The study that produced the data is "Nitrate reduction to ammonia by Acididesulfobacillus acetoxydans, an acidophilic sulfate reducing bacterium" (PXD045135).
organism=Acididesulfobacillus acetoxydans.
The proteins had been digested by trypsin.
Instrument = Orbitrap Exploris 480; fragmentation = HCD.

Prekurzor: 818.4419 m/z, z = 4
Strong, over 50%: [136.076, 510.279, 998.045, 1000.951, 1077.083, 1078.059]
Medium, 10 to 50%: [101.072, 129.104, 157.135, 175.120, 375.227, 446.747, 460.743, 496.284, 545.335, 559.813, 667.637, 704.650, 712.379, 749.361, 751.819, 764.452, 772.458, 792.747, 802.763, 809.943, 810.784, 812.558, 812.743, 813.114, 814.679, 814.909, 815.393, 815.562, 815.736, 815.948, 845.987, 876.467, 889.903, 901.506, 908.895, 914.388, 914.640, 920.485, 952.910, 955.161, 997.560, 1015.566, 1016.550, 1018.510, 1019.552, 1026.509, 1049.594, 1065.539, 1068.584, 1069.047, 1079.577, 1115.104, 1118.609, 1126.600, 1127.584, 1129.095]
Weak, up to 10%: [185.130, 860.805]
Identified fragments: y3 375.227, y5 545.335, y7 772.458, y8 901.506, y9 1015.566, y19^2 1077.083, y20^2 1126.600, b2 185.130, b10 920.485, b10^2 460.743, b11 1019.552, b11^2 510.279, b12 1118.609, b12^2 559.813, b20^2 997.560, y1-18 129.104, a2 157.135, imm(Y) 136.076
Leading candidate: ALKMHGGGPAVVPGRPIPEEYVNENLGLVEK [0.90]
PTMs: none
Precursor mass error: +4.7 ppm
Share of listed intensity explained: 38%
Taxon: Acididesulfobacillus acetoxydans
Observed mass: 3269.738 Da
Residues whose order the peaks leave open: A1-L2, K3-A10, P13-E20, Y21-V22, N25-L26, G27-L28, V29-K31